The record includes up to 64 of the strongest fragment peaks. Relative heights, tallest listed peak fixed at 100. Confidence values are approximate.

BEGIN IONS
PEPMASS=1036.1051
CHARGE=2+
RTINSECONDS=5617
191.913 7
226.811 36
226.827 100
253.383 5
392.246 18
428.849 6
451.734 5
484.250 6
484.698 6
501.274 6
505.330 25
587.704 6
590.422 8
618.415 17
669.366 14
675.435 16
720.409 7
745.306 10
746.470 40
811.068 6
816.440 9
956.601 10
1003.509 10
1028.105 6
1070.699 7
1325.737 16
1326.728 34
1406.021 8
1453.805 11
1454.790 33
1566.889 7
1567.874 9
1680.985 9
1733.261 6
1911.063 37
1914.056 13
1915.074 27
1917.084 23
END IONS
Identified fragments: b(5) (746.470), b(2) (505.330), b(1) (392.246), b(3) (618.415), y(12) (1325.737), b(4) (675.435), y(7) (669.366), y(14) (1453.805), b(7) (956.601), y(8) (816.440), a(3) (590.422), y(15) (1566.889), y(5)-NH3 (484.250), y(5) (501.274)
Ranked matches:
- (+304.21)-SLLGAPLIWFPAPAASR 0.99
Mods: a TMTpro tag on the N-terminus; Chemical formula: C93[13C]7H156N22[15N]2O23; Calculated monoisotopic mass: 2070.1951 Da; Intensity explained: 33%; Backbone bonds with an ion: 9 of 16; Precursor neutral mass: 2070.196 Da; Residues whose order the peaks leave open: P6-L7, I8-W9, P11-A12, P13-R17

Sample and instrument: Proteolytic enzyme: trypsin. Acquisition was done on Orbitrap Fusion Lumos.